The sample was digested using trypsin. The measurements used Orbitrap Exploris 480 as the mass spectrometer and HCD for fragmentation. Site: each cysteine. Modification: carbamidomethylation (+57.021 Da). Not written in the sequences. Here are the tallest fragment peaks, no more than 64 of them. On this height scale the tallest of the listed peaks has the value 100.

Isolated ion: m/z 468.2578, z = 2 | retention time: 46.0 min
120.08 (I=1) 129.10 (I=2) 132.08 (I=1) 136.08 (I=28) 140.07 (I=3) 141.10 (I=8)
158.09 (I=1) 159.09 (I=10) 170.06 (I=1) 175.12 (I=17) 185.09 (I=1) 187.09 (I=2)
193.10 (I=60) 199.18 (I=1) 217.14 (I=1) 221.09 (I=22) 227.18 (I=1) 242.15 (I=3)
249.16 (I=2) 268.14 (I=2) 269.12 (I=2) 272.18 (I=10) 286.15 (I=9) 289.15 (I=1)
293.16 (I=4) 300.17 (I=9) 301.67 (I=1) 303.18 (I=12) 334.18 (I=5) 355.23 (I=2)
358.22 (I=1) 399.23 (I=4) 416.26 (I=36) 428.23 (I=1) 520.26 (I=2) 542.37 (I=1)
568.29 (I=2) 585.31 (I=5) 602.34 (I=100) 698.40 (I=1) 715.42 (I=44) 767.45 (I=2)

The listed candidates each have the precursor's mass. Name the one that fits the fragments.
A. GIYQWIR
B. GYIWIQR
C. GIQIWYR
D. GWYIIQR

It's B: GYIWIQR.

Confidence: secure, 98%
Matched peaks: {"imm(Y)": 136.08, "y1-NH3": 158.09, "imm(W)": 159.09, "y1": 175.12, "a2": 193.10, "b2": 221.09, "internal IQ": 242.15, "internal IW-CO": 272.18, "y2-NH3": 286.15, "y4-NH3 2+": 293.16, "internal IW": 300.17, "y4 2+": 301.67, "y2": 303.18, "b3": 334.18, "y5 2+": 358.22, "y3-NH3": 399.23, "y3": 416.26, "internal WIQ": 428.23, "b4": 520.26, "y4-NH3": 585.31, "y4": 602.34, "y5-NH3": 698.40, "y5": 715.42}